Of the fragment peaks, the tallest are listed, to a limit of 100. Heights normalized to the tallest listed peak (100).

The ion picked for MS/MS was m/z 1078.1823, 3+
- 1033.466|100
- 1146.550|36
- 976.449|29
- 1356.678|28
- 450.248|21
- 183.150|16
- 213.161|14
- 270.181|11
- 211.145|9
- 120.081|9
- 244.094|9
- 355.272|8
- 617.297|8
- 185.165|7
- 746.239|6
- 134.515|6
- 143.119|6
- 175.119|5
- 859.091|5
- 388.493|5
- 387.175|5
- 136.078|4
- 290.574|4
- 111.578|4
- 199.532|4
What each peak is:
- 175.119: y(1) +R
- 450.248: y(4) +FGA
- 976.449: y(9)
- 1033.466: y(10) +G
- 1146.550: y(11) +I
- 1356.678: y(13) +PL
- 244.094: b(3) +AGD
- 617.297: b(6) +LM(+15.99)I
- 183.150: int PL-CO
- 211.145: int PL
- 120.081: immonium F
Rank 1: AGDLM(+15.99)IITDHINFM(+15.99)GTNPLIGPNEADFGAR [90%]
Modified residues: oxidation on M5 and oxidation on M14; Formula: C140H218N38O46S2; Calculated mass: 3231.5329 Da; Precursor error: -2.4 ppm; Intensity explained: 75%; Backbone bonds with an ion: 8 of 29; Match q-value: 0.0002; Protein: Purine nucleoside phosphorylase 1 (punA, P46354); Organism: Bacillus subtilis; Order not shown by the fragments: A1-D3, L4-I6, I7-N17, P18-L19, P22-D26, F27-A29

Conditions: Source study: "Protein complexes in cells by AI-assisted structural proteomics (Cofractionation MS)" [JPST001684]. Sample species: Bacillus subtilis subsp. subtilis str. 168. Conditions of this sample: strain: 168. Proteins were subjected to digestion with trypsin. The instrument was Q Exactive.